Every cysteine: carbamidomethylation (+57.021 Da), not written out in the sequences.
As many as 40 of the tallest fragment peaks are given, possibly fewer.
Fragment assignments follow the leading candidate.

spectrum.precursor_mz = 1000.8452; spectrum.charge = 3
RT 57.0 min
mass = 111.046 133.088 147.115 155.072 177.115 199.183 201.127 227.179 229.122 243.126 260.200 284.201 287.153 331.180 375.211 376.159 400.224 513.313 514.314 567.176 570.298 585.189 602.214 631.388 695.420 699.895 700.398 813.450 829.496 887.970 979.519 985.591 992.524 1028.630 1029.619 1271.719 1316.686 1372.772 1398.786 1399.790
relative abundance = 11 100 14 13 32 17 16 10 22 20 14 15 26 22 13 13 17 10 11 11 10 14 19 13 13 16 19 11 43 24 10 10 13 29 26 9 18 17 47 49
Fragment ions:
  147.115 y1
  260.200 y2
  631.388 y6
  229.122 b2
  887.970 y17-H2O++
  201.127 a2
Leading candidate: EVVESYKM(ox)PEEETGFSLGDLLGADKLK - possible

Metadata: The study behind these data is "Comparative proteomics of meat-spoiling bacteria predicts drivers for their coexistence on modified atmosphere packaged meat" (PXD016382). Sample details: material: bacterial cells; medium: meat simulation medium; time: exponential growth phase. Digestion of the proteins employed trypsin. These are HCD spectra acquired on Q Exactive HF-X.